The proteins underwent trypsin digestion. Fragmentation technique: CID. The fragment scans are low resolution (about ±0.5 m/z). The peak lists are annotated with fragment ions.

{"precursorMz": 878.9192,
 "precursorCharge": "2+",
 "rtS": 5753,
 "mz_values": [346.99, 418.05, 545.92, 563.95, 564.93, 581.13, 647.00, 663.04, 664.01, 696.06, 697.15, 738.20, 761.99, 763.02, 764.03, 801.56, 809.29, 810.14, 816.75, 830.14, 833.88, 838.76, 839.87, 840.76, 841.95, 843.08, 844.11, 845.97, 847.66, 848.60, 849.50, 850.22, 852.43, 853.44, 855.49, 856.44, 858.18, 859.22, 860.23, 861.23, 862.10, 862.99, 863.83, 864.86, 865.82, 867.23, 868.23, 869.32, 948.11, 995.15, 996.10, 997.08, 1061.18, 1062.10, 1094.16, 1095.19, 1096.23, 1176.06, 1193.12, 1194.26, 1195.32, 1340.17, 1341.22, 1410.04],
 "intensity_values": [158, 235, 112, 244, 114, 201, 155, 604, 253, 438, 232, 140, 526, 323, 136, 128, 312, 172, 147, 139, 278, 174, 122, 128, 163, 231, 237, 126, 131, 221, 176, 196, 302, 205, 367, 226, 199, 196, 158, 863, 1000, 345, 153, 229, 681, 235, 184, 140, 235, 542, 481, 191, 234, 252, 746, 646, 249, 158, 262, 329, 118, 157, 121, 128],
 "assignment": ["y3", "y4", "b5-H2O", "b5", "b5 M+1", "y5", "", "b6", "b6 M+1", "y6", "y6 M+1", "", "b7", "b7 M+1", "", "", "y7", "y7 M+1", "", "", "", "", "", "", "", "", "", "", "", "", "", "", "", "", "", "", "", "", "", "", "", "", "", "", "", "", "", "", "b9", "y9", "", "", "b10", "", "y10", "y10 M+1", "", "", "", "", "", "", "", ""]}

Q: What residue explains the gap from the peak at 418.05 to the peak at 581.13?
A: The interval measures 163.08 and matches tyrosine (Y), residue mass 163.06.

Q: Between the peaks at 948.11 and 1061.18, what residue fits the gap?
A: A residue mass of 113.08, that of leucine or isoleucine (L/I), matches the observed gap of 113.07.

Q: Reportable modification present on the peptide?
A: No reportable modification.

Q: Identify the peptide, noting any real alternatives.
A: DDADFVVDALDYALSK
P(correct): 99%